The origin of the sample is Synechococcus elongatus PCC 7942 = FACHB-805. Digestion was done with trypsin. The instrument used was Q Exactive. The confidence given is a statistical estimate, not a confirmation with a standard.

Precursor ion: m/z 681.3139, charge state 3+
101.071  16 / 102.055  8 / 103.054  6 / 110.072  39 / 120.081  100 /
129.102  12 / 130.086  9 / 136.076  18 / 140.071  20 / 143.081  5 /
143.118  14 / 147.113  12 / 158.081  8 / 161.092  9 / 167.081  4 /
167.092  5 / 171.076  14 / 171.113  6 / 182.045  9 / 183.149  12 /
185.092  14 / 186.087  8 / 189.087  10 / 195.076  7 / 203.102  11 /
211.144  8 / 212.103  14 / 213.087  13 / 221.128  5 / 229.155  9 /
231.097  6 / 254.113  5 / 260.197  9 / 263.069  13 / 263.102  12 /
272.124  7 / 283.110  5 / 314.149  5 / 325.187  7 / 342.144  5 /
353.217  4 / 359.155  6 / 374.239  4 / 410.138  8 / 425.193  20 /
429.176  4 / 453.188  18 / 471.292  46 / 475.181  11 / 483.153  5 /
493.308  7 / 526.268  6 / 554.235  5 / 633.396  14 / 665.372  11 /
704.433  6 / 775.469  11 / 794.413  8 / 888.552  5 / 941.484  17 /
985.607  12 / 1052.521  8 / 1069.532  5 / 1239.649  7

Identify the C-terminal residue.
K, lysine.

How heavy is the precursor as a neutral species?
Take the m/z, subtract 1.00728, multiply what remains by 3, and you get 2040.920 Da.

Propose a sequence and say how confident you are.
ETFDM(+15.99)YGIQFEGHPNLK (prob. 99%)

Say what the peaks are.
147.113 → y1
260.197 → y2
374.239 → y3
471.292 → y4
665.372 → y6
794.413 → y7
941.484 → y8
1069.532 → y9
1239.649 → y11
231.097 → b2
129.102 → y1-H2O
130.086 → y1-NH3
1052.521 → y9-NH3
526.268 → y9-H2O^2+
213.087 → b2-H2O
475.181 → b4-H2O
102.055 → a1
203.102 → a2
143.118 → int GI-CO
171.113 → int GI
212.103 → int PN
263.069 → int DM(+15.99)
263.102 → int FD
325.187 → int PNL
410.138 → int FDM(+15.99)
483.153 → int DM(+15.99)YG
101.071 → imm Q
110.072 → imm H
120.081 → imm F
136.076 → imm Y

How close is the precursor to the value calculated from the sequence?
The calculated m/z comes out at 681.3157, for an error of -2.6 ppm.

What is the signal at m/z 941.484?
The peak at m/z 941.484 belongs to y8, i.e. the last 8 residues (FEGHPNLK), charge 1+.

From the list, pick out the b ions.
b2.